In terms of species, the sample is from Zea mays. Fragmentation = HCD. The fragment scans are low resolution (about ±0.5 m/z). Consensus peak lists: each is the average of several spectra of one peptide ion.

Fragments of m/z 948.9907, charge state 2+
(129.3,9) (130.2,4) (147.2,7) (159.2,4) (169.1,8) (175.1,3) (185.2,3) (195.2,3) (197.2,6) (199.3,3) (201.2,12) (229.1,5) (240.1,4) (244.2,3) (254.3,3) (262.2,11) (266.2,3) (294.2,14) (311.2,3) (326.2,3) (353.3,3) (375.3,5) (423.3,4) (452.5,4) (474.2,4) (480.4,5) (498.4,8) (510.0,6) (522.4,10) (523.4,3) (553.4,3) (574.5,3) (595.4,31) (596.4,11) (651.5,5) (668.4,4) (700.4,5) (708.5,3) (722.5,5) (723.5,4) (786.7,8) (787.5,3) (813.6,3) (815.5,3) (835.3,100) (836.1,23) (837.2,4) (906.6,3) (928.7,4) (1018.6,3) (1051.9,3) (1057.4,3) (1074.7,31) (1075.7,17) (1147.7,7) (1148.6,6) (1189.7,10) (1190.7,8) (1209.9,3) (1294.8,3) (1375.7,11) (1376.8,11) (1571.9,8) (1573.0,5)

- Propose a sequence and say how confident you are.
  DLPPVWDPAALAEFIDK
ID confidence: high
Also possible: none in contention

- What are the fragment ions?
  147.2: y1, 159.2: imm W, 201.2: a2, 229.1: b2, 244.2: y2-H2O, 262.2: y2, 326.2: b3, 375.3: y3, 423.3: b4, 522.4: y4 or b5, 595.4: y11++, 651.5: y5, 708.5: b6, 722.5: y6, 835.3: y15++, 906.6: y8, 1074.7: y10, 1075.7: y10 iso1, 1147.7: a11, 1189.7: y11, 1190.7: y11 iso1, 1375.7: y12 or b13, 1571.9: y14, 1573.0: y14 iso1

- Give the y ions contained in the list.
  y1, y2, y3, y5, y6, y8, y10, y11, y14 and y15.

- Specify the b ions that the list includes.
  b2, b3, b4 and b6.